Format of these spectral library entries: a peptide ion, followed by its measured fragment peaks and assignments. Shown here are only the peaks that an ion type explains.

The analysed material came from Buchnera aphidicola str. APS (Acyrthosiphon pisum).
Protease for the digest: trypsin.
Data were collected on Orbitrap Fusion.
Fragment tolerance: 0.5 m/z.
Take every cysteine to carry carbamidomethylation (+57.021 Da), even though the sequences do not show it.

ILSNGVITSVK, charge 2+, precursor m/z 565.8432
129.11 34 <y1-H2O>
147.11 23 <y1>
199.20 100 <a2>
227.16 41 <b2>
246.11 27 <y2>
314.31 12 <b3>
333.23 13 <y3>
434.25 28 <y4>
435.25 9 <y4 M+1>
547.39 26 <y5>
548.43 11 <y5 M+1>
557.02 14 <precursor-H2O++>
646.44 13 <y6>
703.50 26 <y7>
704.51 12 <y7 M+1>
817.61 14 <y8>
904.57 98 <y9>
905.58 71 <y9 M+1>
1017.67 23 <y10>
Certainty: very high

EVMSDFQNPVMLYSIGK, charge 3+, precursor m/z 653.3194
119.99 55 <F immonium>
129.12 37 <y1-H2O>
147.14 25 <y1>
201.14 100 <a2>
204.11 31 <y2>
229.21 40 <b2>
404.31 37 <y4>
504.39 38 <y9++>
561.67 27 <y10++>
567.46 43 <y5>
680.41 26 <y6>
811.47 83 <y7>
812.57 27 <y7 M+1>
951.54 25 <b8>
1007.64 63 <y9>
Certainty: very high